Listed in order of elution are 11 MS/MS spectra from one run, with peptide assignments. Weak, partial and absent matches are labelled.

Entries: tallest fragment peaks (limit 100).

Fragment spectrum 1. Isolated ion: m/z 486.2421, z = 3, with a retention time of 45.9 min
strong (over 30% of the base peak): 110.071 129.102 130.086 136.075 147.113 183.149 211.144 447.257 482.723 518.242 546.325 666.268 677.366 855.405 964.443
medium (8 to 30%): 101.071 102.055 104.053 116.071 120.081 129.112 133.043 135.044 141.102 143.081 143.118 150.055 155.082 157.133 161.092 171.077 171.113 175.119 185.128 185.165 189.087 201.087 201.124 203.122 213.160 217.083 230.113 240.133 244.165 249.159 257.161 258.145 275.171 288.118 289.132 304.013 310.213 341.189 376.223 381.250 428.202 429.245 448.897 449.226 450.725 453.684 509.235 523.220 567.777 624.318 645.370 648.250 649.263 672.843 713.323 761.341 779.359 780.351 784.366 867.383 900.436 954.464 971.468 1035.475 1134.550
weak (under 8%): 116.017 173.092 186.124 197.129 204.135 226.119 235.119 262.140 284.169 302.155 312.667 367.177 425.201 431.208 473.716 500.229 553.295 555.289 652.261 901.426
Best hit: TSEALVAAC(cam)KYDK at M+1
P(correct): 98%
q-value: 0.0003
Peaks accounted for: {"147.113": "y1 +K", "262.140": "y2 +D", "425.201": "y3 +Y", "553.295": "y4 +K", "713.323": "y5 +C(cam)", "784.366": "y6 +A", "855.405": "y7 +A", "428.202": "y7^2+", "954.464": "y8 +V", "189.087": "b2 +TS", "129.102": "y1-18", "130.086": "y1-17", "171.077": "b2-18", "161.092": "a2", "102.055": "imm E", "133.043": "imm C(cam)", "136.075": "imm Y"}

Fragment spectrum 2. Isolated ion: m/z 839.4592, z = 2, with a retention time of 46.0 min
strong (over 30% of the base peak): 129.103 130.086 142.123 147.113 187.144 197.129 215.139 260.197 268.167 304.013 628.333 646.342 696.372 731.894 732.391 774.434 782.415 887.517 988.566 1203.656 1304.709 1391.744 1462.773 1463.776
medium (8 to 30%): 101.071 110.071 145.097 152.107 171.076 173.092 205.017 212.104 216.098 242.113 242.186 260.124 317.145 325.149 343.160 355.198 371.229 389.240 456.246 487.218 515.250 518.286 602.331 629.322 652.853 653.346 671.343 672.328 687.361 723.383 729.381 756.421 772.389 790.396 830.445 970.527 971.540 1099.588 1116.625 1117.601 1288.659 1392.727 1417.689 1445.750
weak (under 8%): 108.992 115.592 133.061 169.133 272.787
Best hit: ITASTSQTLKQEELK at M+1
P(correct): 99%
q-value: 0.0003
Peaks accounted for: {"147.113": "y1 +K", "260.197": "y2 +L", "389.240": "y3 +E", "518.286": "y4 +E", "646.342": "y5 +Q", "774.434": "y6 +K", "887.517": "y7 +L", "988.566": "y8 +T", "1116.625": "y9 +Q", "1203.656": "y10 +S", "602.331": "y10^2+", "1304.709": "y11 +T", "652.853": "y11^2+", "1391.744": "y12 +S", "696.372": "y12^2+", "1462.773": "y13 +A", "731.894": "y13^2+", "782.415": "y14^2+ +T", "215.139": "b2 +IT", "790.396": "b8", "1288.659": "b12", "129.103": "y1-18", "130.086": "y1-17", "242.186": "y2-18", "371.229": "y3-18", "628.333": "y5-18", "629.322": "y5-17", "756.421": "y6-18", "971.540": "y8-17", "1099.588": "y9-17", "687.361": "y12-18^2+", "1445.750": "y13-17", "723.383": "y13-17^2+", "197.129": "b2-18", "268.167": "b3-18", "355.198": "b4-18", "456.246": "b5-18", "671.343": "b7-18", "672.328": "b7-17", "772.389": "b8-18", "187.144": "a2", "830.445": "parent-17^2+", "145.097": "TA-28 internal", "173.092": "TA internal", "216.098": "SQ internal", "242.113": "TAS-18 internal", "260.124": "TAS internal", "317.145": "TSQ internal", "101.071": "imm Q", "732.391": "y13^2+ 13C", "1463.776": "y13 13C"}

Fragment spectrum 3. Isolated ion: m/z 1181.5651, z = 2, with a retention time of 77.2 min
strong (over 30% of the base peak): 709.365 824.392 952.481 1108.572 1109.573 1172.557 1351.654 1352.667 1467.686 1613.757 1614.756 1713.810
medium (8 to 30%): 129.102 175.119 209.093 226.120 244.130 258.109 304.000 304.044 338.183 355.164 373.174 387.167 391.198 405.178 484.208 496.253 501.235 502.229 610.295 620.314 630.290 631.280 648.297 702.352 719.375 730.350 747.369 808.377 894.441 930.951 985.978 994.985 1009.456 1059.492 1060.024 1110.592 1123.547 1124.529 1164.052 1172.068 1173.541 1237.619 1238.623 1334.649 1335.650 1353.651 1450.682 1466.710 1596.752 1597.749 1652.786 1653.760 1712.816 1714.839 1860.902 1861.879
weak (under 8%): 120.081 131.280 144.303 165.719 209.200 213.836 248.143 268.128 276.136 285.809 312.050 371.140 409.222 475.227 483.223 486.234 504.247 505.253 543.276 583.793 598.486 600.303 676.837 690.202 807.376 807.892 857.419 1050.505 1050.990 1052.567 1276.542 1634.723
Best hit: DKEQFVFDN(deam)EGVKDVNSAYR at M+1
P(correct): 65%
Runners-up: DKEQFVFDNEGVKDVNSAYR at M+2 - 25%
The extra dalton could be deamidation or an isotope peak.
Peaks accounted for under the best match: {"175.119": "y1 +R", "338.183": "y2 +Y", "409.222": "y3 +A", "496.253": "y4 +S", "610.295": "y5 +N", "709.365": "y6 +V", "824.392": "y7 +D", "952.481": "y8 +K", "1108.572": "y10 +GV", "1237.619": "y11 +E", "1352.667": "y12 +N(deam)", "676.837": "y12^2+", "1467.686": "y13 +D", "1614.756": "y14 +F", "1713.810": "y15 +V", "857.419": "y15^2+", "1860.902": "y16 +F", "930.951": "y16^2+", "994.985": "y17^2+ +Q", "1059.492": "y18^2+ +E", "1123.547": "y19^2+ +K", "244.130": "b2 +DK", "373.174": "b3 +E", "501.235": "b4 +Q", "648.297": "b5 +F", "747.369": "b6 +V", "894.441": "b7 +F", "1009.456": "b8 +D", "807.376": "y7-17", "1334.649": "y12-18", "1596.752": "y14-18", "985.978": "y17-18^2+", "1050.505": "y18-18^2+", "1050.990": "y18-17^2+", "226.120": "b2-18", "355.164": "b3-18", "483.223": "b4-18", "484.208": "b4-17", "630.290": "b5-18", "631.280": "b5-17", "730.350": "b6-17", "1634.723": "b14-18", "719.375": "a6", "1172.068": "parent-18^2+", "1172.557": "parent-17^2+", "248.143": "QF-28 internal", "258.109": "EQ internal", "276.136": "QF internal", "387.167": "EQF-18 internal", "405.178": "EQF internal", "504.247": "EQFV internal", "120.081": "imm F", "505.253": "EQFV internal 13C", "808.377": "y7-17 13C", "1109.573": "y10 13C", "1238.623": "y11 13C", "1335.650": "y12-18 13C", "1597.749": "y14-18 13C"}

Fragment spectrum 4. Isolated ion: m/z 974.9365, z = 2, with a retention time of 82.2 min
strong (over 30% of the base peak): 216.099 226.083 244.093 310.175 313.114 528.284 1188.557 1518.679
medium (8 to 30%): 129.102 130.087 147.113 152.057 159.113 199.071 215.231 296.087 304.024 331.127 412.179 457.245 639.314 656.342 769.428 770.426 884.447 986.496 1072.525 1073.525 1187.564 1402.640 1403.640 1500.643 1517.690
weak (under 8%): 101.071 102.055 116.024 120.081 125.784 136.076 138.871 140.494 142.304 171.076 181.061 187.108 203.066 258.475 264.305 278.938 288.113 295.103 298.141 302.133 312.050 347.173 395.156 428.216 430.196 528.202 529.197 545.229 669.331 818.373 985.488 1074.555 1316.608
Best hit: NESVDSQDSTDIQAFYK at M+2
P(correct): 80%
Runners-up: NESVDSQ(deam)DSTDIQAFYK at M+1 - 20%
The extra dalton could be deamidation or an isotope peak.
Peaks accounted for under the best match: {"147.113": "y1 +K", "310.175": "y2 +Y", "457.245": "y3 +F", "528.284": "y4 +A", "656.342": "y5 +Q", "769.428": "y6 +I", "884.447": "y7 +D", "985.488": "y8 +T", "1072.525": "y9 +S", "1187.564": "y10 +D", "1402.640": "y12 +SQ", "1517.690": "y13 +D", "244.093": "b2 +NE", "331.127": "b3 +S", "430.196": "b4 +V", "545.229": "b5 +D", "129.102": "y1-18", "130.087": "y1-17", "639.314": "y5-17", "1500.643": "y13-17", "226.083": "b2-18", "313.114": "b3-18", "412.179": "b4-18", "528.202": "b5-17", "216.099": "a2", "159.113": "SV-28 internal", "187.108": "SV internal", "203.066": "DS internal", "302.133": "SVD internal", "347.173": "QAF internal", "428.216": "DIQA internal", "101.071": "imm Q", "102.055": "imm E", "120.081": "imm F", "136.076": "imm Y", "770.426": "y6 13C", "986.496": "y8 13C", "1073.525": "y9 13C", "1188.557": "y10 13C", "1403.640": "y12 13C"}

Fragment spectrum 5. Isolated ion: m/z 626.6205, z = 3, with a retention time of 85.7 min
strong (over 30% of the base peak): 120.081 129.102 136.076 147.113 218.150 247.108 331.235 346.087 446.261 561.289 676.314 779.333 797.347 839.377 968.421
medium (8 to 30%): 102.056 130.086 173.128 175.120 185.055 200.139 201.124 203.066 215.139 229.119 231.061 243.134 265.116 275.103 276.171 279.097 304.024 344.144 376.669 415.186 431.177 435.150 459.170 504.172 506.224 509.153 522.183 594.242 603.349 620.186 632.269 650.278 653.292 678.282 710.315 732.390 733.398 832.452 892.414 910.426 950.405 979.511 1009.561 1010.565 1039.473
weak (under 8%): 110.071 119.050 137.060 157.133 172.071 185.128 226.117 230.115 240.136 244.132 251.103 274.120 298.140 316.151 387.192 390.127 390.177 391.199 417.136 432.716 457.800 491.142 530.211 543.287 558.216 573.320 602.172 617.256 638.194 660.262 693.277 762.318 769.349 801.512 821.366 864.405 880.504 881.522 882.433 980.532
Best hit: FKDDFGSIEYDN(deam)DIAK
P(correct): 99%
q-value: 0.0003
Peaks accounted for: {"147.113": "y1 +K", "218.150": "y2 +A", "331.235": "y3 +I", "446.261": "y4 +D", "561.289": "y5 +N(deam)", "676.314": "y6 +D", "839.377": "y7 +Y", "968.421": "y8 +E", "276.171": "b2 +FK", "391.199": "b3 +D", "506.224": "b4 +D", "653.292": "b5 +F", "710.315": "b6 +G", "797.347": "b7 +S", "910.426": "b8 +I", "1039.473": "b9 +E", "129.102": "y1-18", "130.086": "y1-17", "200.139": "y2-18", "201.124": "y2-17", "821.366": "y7-18", "950.405": "y8-18", "779.333": "b7-18", "892.414": "b8-18", "650.278": "b11-18^2+", "769.349": "a7", "882.433": "a8", "157.133": "IA-28 internal", "185.128": "IA internal", "203.066": "DD-28 internal", "215.139": "IE-28 internal", "229.119": "DI internal", "231.061": "DD internal", "243.134": "IE internal", "251.103": "YD-28 internal", "279.097": "YD internal", "344.144": "N(deam)DI internal", "346.087": "DN(deam)D internal", "435.150": "DDFG internal", "459.170": "DN(deam)DI internal", "509.153": "YDN(deam)D internal", "102.056": "imm E", "120.081": "imm F", "136.076": "imm Y"}

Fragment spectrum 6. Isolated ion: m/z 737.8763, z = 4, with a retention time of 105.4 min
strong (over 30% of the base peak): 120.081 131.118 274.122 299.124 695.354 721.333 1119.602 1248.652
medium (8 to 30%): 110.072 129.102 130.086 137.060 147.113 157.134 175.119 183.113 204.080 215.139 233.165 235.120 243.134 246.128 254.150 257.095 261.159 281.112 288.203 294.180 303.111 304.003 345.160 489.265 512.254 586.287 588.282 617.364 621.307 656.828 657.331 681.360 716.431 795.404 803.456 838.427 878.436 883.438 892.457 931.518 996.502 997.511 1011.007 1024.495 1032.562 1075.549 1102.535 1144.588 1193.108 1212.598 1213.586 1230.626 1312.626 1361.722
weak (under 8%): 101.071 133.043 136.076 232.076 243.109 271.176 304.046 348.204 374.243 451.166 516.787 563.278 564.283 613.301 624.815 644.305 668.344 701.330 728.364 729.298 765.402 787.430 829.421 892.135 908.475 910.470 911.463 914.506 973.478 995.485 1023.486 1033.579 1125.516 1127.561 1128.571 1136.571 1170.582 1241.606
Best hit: LC(cam)AAFPHIQSFQNALESTQSVKDNIK at M+2
P(correct): 95%
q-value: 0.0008
Peaks accounted for: {"147.113": "y1 +K", "374.243": "y3 +NI", "489.265": "y4 +D", "617.364": "y5 +K", "716.431": "y6 +V", "803.456": "y7 +S", "931.518": "y8 +Q", "1032.562": "y9 +T", "516.787": "y9^2+", "1119.602": "y10 +S", "1248.652": "y11 +E", "624.815": "y11^2+", "1361.722": "y12 +L", "681.360": "y12^2+", "911.463": "y16^2+", "1075.549": "y19^2+ +IQS", "795.404": "y21^3+ +PH", "274.122": "b2 +LC(cam)", "345.160": "b3 +A", "910.470": "b8", "563.278": "b10^2+ +QS", "129.102": "y1-18", "130.086": "y1-17", "914.506": "y8-17", "1230.626": "y11-18", "765.402": "y14-17^2+", "829.421": "y15-17^2+", "892.457": "b8-18", "246.128": "a2", "303.111": "C(cam)AA internal", "348.204": "PHI internal", "101.071": "imm Q", "110.072": "imm H", "120.081": "imm F", "133.043": "imm C(cam)"}

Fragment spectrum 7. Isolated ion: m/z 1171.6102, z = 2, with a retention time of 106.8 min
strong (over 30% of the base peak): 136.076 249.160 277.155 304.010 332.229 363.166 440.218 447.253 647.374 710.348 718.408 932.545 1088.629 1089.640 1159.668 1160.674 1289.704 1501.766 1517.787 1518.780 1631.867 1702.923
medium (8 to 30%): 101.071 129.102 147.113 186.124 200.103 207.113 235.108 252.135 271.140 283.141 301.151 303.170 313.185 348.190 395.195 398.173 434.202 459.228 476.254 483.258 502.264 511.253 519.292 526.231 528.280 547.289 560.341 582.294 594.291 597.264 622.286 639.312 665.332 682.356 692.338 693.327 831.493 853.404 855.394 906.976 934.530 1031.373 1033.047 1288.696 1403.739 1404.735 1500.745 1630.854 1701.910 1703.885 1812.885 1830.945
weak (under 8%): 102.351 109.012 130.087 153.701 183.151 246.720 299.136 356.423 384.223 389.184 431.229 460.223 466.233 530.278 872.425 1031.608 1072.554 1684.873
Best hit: YLYAQAINDEAGVTLASIDGKK at M+2
P(correct): 99%
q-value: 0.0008
Peaks accounted for: {"147.113": "y1 +K", "332.229": "y3 +GK", "447.253": "y4 +D", "560.341": "y5 +I", "647.374": "y6 +S", "718.408": "y7 +A", "831.493": "y8 +L", "932.545": "y9 +T", "1031.608": "y10 +V", "1088.629": "y11 +G", "1159.668": "y12 +A", "1288.696": "y13 +E", "1403.739": "y14 +D", "1517.787": "y15 +N", "1630.854": "y16 +I", "1701.910": "y17 +A", "277.155": "b2 +YL", "440.218": "b3 +Y", "511.253": "b4 +A", "639.312": "b5 +Q", "710.348": "b6 +A", "129.102": "y1-18", "130.087": "y1-17", "1500.745": "y15-17", "1684.873": "y17-17", "906.976": "y18-17^2+", "622.286": "b5-17", "692.338": "b6-18", "693.327": "b6-17", "249.160": "a2", "483.258": "a4", "682.356": "a6", "186.124": "GK internal", "200.103": "AQ internal", "207.113": "YA-28 internal", "235.108": "YA internal", "271.140": "AQA internal", "301.151": "DGK internal", "313.185": "QAI internal", "348.190": "LYA internal", "363.166": "YAQ internal", "384.223": "AQAI internal", "434.202": "YAQA internal", "101.071": "imm Q", "136.076": "imm Y", "1089.640": "y11 13C", "1160.674": "y12 13C", "1289.704": "y13 13C", "1404.735": "y14 13C", "1518.780": "y15 13C", "1631.867": "y16 13C", "1702.923": "y17 13C"}

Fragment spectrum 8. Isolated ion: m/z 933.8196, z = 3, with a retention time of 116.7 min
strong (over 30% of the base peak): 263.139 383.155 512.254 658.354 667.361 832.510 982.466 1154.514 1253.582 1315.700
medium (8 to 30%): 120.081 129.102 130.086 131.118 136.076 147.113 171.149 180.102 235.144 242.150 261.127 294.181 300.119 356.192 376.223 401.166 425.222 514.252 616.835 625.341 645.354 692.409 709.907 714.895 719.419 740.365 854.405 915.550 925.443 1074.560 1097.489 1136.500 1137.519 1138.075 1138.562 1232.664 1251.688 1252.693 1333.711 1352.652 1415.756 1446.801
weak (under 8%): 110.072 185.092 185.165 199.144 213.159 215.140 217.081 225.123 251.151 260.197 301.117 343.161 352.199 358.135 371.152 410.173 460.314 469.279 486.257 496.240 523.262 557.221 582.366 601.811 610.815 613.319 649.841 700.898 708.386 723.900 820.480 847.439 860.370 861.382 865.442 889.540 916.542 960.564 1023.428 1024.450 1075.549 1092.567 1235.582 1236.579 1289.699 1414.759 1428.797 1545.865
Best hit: LQNLLHITPSDTIVVGDGANDLSMFK at M+1
P(correct): 99%
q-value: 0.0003
Peaks accounted for: {"147.113": "y1 +K", "294.181": "y2 +F", "425.222": "y3 +M", "512.254": "y4 +S", "625.341": "y5 +L", "740.365": "y6 +D", "854.405": "y7 +N", "925.443": "y8 +A", "982.466": "y9 +G", "1097.489": "y10 +D", "1154.514": "y11 +G", "1253.582": "y12 +V", "1352.652": "y13 +V", "242.150": "b2 +LQ", "356.192": "b3 +N", "469.279": "b4 +L", "582.366": "b5 +L", "719.419": "b6 +H", "832.510": "b7 +I", "1232.664": "b11", "616.835": "b11^2+", "1333.711": "b12 +T", "667.361": "b12^2+", "1446.801": "b13 +I", "723.900": "b13^2+", "1545.865": "b14 +V", "129.102": "y1-18", "130.086": "y1-17", "1136.500": "y11-18", "1235.582": "y12-18", "225.123": "b2-17", "1315.700": "b12-18", "658.354": "b12-18^2+", "1428.797": "b13-18", "714.895": "b13-18^2+", "171.149": "VV-28 internal", "185.092": "PS internal", "185.165": "IV-28 internal", "199.144": "VV internal", "213.159": "IV internal", "215.140": "IT internal", "217.081": "DT internal", "251.151": "LH internal", "300.119": "PSD internal", "301.117": "AND internal", "343.161": "NDL internal", "352.199": "HIT internal", "358.135": "DGAN internal", "401.166": "TPSD internal", "514.252": "PSDTI internal", "613.319": "PSDTIV internal", "110.072": "imm H", "120.081": "imm F", "1236.579": "y12-18 13C"}

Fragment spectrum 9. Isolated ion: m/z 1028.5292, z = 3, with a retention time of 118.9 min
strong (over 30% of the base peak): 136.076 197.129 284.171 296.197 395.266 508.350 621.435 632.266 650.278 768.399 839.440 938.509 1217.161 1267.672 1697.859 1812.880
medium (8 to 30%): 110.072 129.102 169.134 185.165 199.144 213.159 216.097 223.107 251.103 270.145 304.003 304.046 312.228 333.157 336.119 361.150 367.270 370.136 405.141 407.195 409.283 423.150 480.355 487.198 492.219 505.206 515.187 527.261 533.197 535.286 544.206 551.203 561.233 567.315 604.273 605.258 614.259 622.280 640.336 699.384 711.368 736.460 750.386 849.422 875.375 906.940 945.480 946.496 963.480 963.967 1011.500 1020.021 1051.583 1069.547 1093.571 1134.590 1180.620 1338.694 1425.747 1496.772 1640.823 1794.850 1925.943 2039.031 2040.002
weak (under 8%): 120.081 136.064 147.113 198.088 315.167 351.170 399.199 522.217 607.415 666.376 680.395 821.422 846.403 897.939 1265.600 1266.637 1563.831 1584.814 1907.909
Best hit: GASYGDVPVVVLIN(deam)GGSASASEIVAGALQDHK at M+1
P(correct): 90%
Peaks accounted for: {"147.113": "y1 +K", "284.171": "y2 +H", "399.199": "y3 +D", "527.261": "y4 +Q", "640.336": "y5 +L", "711.368": "y6 +A", "768.399": "y7 +G", "839.440": "y8 +A", "938.509": "y9 +V", "1051.583": "y10 +I", "1180.620": "y11 +E", "1267.672": "y12 +S", "1338.694": "y13 +A", "1425.747": "y14 +S", "1496.772": "y15 +A", "1640.823": "y17 +GS", "1697.859": "y18 +G", "849.422": "y18^2+", "1812.880": "y19 +N(deam)", "906.940": "y19^2+", "1925.943": "y20 +I", "963.480": "y20^2+", "2039.031": "y21 +L", "1020.021": "y21^2+", "1069.547": "y22^2+ +V", "1217.161": "y25^2+ +PVV", "216.097": "b3 +GAS", "551.203": "b6 +YGD", "650.278": "b7 +V", "846.403": "b9 +PV", "945.480": "b10 +V", "129.102": "y1-18", "750.386": "y7-18", "821.422": "y8-18", "1794.850": "y19-18", "897.939": "y19-18^2+", "1907.909": "y20-18", "1011.500": "y21-17^2+", "198.088": "b3-18", "361.150": "b4-18", "533.197": "b6-18", "632.266": "b7-18", "622.280": "a7", "169.134": "VP-28 internal", "185.165": "VL-28 internal", "197.129": "VP internal", "199.144": "VV internal", "213.159": "VL internal", "223.107": "SY-28 internal", "251.103": "SY internal", "296.197": "VPV internal", "312.228": "VVL internal", "336.119": "YGD internal", "395.266": "VPVV internal", "423.150": "SYGD internal", "508.350": "PVVVL internal", "621.435": "PVVVLI internal", "110.072": "imm H", "136.076": "imm Y"}

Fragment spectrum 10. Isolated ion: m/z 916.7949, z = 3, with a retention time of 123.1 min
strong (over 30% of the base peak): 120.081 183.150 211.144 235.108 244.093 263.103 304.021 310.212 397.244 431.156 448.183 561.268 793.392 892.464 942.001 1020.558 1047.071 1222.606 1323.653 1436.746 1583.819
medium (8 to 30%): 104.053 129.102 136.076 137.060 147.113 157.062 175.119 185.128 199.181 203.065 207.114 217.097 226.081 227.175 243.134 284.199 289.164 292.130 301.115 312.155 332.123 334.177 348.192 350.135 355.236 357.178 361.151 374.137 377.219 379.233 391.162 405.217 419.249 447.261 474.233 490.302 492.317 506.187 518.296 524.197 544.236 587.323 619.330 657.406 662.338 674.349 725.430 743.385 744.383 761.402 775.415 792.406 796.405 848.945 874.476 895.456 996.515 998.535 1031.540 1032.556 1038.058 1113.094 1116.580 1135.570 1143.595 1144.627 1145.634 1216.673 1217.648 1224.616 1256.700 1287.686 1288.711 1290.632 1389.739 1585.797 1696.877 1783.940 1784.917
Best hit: FDSSSMPIVSIFLTSDKVSSAELMR at M+1
P(correct): 99%
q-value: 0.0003
Peaks accounted for: {"175.119": "y1 +R", "419.249": "y3 +LM", "619.330": "y5 +AE", "793.392": "y7 +SS", "892.464": "y8 +V", "1020.558": "y9 +K", "1135.570": "y10 +D", "1222.606": "y11 +S", "1323.653": "y12 +T", "662.338": "y12^2+", "1436.746": "y13 +L", "1583.819": "y14 +F", "792.406": "y14^2+", "1696.877": "y15 +I", "848.945": "y15^2+", "1783.940": "y16 +S", "942.001": "y17^2+ +V", "998.535": "y18^2+ +I", "1047.071": "y19^2+ +P", "263.103": "b2 +FD", "350.135": "b3 +S", "524.197": "b5 +SS", "1038.058": "y19-18^2+", "332.123": "b3-18", "506.187": "b5-18", "235.108": "a2", "183.150": "PI-28 internal", "203.065": "DS internal", "211.144": "PI internal", "243.134": "EL internal", "310.212": "PIV internal", "348.192": "SIF internal", "397.244": "PIVS internal", "447.261": "VSIF internal", "104.053": "imm M", "120.081": "imm F"}

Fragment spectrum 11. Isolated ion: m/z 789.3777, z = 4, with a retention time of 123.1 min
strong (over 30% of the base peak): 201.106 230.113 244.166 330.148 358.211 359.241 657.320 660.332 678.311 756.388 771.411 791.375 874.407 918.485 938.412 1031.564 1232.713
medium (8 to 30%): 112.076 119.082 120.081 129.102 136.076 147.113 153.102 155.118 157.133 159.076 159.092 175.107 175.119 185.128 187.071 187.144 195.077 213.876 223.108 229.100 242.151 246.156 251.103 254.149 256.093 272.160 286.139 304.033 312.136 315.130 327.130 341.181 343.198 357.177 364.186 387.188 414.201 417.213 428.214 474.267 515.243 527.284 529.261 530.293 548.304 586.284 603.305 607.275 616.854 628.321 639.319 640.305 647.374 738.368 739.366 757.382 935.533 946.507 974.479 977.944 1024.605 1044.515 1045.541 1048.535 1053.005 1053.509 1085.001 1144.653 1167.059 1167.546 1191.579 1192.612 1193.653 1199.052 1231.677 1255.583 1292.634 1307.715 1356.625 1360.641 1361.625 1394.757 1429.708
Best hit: TQLQDAVPMTLGQEFHTFAVM(ox)MGEDIAR at M+2
P(correct): 98%
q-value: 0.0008
Peaks accounted for: {"175.119": "y1 +R", "246.156": "y2 +A", "359.241": "y3 +I", "474.267": "y4 +D", "603.305": "y5 +E", "660.332": "y6 +G", "791.375": "y7 +M", "938.412": "y8 +M(ox)", "1255.583": "y11 +FAV", "1356.625": "y12 +T", "977.944": "y17^2+", "1085.001": "y19^2+ +TL", "1199.052": "y21^2+ +PM", "230.113": "b2 +TQ", "343.198": "b3 +L", "586.284": "b5 +QD", "657.320": "b6 +A", "756.388": "b7 +V", "387.188": "y7-18^2+", "874.407": "y8-64", "1044.515": "y10-64", "1191.579": "y11-64", "1292.634": "y12-64", "1053.005": "y19-64^2+", "1167.059": "y21-64^2+", "739.366": "b7-17", "254.149": "TLG-18 internal", "272.160": "TLG internal", "286.139": "DAV internal", "312.136": "PMT-18 internal", "315.130": "QDA internal", "330.148": "PMT internal", "357.177": "LQD internal", "414.201": "QDAV internal", "428.214": "LQDA internal", "120.081": "imm F", "1053.509": "y19-64^2+ 13C"}

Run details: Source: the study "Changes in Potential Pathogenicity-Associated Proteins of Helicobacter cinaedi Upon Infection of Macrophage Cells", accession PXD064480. The sample originates from Helicobacter cinaedi CCUG 18818 = ATCC BAA-847. Conditions of this sample: strain: ATCC BAA-847. For digestion, trypsin was used. Spectra from Q Exactive HF.